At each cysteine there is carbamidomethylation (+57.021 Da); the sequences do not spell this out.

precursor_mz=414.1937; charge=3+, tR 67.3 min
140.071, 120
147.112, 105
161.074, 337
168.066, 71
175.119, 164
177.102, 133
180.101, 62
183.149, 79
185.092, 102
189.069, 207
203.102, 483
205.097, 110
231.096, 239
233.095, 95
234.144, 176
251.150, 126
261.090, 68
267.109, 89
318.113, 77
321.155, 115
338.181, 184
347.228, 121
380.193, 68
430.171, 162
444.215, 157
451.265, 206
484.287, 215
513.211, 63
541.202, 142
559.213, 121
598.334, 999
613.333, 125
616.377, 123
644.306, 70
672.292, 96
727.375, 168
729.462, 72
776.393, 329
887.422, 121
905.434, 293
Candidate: FGMEYEHLSK
Posterior probability: 99%
PTMs: none | Monoisotopic mass: 1239.5594 Da | Precursor error: -0.1 ppm | Explained intensity: 37% | Backbone bonds with an ion: 8 of 9 | Residues whose order the peaks leave open: F1-G2
Peaks accounted for:
* 147.112 = y1+
* 177.102 = a2+
* 205.097 = b2+
* 234.144 = y2+
* 318.113 = internal GME
* 338.181 = internal HLS
* 347.228 = y3+
* 380.193 = internal EHL
* 430.171 = internal YEH
* 444.215 = y7-H2O++
* 484.287 = y4+
* 559.213 = internal EYEH
* 613.333 = y5+
* 776.393 = y6+
* 887.422 = y7-H2O+
* 905.434 = y7+

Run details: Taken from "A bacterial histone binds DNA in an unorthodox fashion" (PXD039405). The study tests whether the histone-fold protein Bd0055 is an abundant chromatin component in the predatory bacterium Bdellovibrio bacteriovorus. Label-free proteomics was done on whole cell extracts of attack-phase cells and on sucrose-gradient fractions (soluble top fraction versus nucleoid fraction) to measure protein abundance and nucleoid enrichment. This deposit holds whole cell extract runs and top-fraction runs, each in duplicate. Recorded for this sample: organism: Bdellovibrio bacteriovorus; material: cells; extract: whole cell extract; method: Q Exactive, HCD, 120 min gradient. The peptides result from digestion with trypsin. The peptide ions were fragmented by HCD.